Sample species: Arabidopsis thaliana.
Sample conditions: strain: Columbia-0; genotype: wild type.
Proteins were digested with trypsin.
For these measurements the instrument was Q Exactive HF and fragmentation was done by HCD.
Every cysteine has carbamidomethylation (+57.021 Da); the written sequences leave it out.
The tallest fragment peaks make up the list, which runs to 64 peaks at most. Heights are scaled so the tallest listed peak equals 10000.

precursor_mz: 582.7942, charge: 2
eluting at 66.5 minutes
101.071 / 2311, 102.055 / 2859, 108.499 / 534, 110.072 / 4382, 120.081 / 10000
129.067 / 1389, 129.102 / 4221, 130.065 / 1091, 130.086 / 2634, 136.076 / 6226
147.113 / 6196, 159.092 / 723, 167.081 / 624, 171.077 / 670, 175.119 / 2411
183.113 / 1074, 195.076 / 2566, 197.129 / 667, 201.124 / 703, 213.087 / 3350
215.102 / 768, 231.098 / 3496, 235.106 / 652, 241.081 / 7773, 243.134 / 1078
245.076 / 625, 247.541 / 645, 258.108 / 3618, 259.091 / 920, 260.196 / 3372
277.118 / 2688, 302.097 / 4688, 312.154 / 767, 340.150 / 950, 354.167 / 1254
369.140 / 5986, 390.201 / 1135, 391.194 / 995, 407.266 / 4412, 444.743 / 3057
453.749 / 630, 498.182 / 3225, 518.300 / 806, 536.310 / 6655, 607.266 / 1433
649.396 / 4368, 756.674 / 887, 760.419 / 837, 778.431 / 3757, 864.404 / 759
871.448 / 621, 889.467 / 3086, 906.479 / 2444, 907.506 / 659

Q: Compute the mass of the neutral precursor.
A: Neutral mass: 1163.574 Da; formula: (m/z − 1.00728) × 2.

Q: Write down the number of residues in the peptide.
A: Length: 9 residues.

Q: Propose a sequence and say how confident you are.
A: EEQEIEFIK
Chance of being right: 99%
Lower-ranked matches: none

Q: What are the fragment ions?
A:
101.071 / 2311 [Q immonium], 102.055 / 2859 [a1], 108.499 / 534 [unknown], 110.072 / 4382 [unknown], 120.081 / 10000 [F immonium]
129.067 / 1389 [unknown], 129.102 / 4221 [y1-H2O], 130.065 / 1091 [unknown], 130.086 / 2634 [y1-NH3], 136.076 / 6226 [unknown]
147.113 / 6196 [y1], 159.092 / 723 [unknown], 167.081 / 624 [unknown], 171.077 / 670 [unknown], 175.119 / 2411 [unknown]
183.113 / 1074 [unknown], 195.076 / 2566 [unknown], 197.129 / 667 [unknown], 201.124 / 703 [unknown], 213.087 / 3350 [unknown]
215.102 / 768 [unknown], 231.098 / 3496 [a2], 235.106 / 652 [unknown], 241.081 / 7773 [b2-H2O], 243.134 / 1078 [internal EI]
245.076 / 625 [unknown], 247.541 / 645 [unknown], 258.108 / 3618 [internal EQ], 259.091 / 920 [b2], 260.196 / 3372 [y2]
277.118 / 2688 [internal EF], 302.097 / 4688 [unknown], 312.154 / 767 [unknown], 340.150 / 950 [unknown], 354.167 / 1254 [unknown]
369.140 / 5986 [b3-H2O], 390.201 / 1135 [internal IEF], 391.194 / 995 [unknown], 407.266 / 4412 [y3], 444.743 / 3057 [y7-H2O^2]
453.749 / 630 [y7^2], 498.182 / 3225 [b4-H2O], 518.300 / 806 [y4-H2O], 536.310 / 6655 [y4], 607.266 / 1433 [unknown]
649.396 / 4368 [y5], 756.674 / 887 [unknown], 760.419 / 837 [y6-H2O], 778.431 / 3757 [y6], 864.404 / 759 [unknown]
871.448 / 621 [unknown], 889.467 / 3086 [y7-NH3], 906.479 / 2444 [y7], 907.506 / 659 [unknown]